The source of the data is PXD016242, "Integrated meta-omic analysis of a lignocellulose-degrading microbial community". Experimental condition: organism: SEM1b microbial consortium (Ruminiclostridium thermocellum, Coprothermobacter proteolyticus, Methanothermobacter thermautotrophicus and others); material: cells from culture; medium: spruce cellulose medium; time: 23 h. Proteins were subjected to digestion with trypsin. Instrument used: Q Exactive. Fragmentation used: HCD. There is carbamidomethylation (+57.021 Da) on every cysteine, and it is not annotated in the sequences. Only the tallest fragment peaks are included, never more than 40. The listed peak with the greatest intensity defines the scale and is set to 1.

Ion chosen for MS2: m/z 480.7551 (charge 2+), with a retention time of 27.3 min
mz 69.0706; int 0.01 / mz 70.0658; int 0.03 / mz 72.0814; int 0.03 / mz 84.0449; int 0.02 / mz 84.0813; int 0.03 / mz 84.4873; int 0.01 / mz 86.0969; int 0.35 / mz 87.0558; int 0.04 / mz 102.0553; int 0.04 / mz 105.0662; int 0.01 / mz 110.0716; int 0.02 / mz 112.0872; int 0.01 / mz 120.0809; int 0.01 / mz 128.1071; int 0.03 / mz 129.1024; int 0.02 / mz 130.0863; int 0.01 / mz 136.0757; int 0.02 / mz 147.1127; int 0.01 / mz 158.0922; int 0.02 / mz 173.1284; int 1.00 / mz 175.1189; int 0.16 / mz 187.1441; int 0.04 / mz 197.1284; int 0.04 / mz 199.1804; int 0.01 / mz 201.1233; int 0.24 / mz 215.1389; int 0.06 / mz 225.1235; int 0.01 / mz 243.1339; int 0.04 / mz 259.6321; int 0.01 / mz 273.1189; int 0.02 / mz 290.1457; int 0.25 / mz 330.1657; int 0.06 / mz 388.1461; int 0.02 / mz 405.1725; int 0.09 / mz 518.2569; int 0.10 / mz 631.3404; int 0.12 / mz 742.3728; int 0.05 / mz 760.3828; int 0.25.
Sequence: SIELIDDR
Chance of being right: 0.99
Competing matches: n/a
Modified residues: none
Molecular formula: C40H69N11O16
Cleavages seen: 6 of 7
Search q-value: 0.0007
Observed mass: 959.496 Da
Peak annotations:
immonium E-H2O: 84.04
immonium L/I: 86.10
immonium E: 102.06
immonium R-NH3: 112.09
y1-NH3+: 158.09
a2+: 173.13
y1+: 175.12
b2+: 201.12
internal IE-CO: 215.14
internal IE-H2O: 225.12
internal IE: 243.13
y4++: 259.63
y2-NH3+: 273.12
y2+: 290.15
b3+: 330.17
y3-NH3+: 388.15
y3+: 405.17
y4+: 518.26
y5+: 631.34
y6-H2O+: 742.37
y6+: 760.38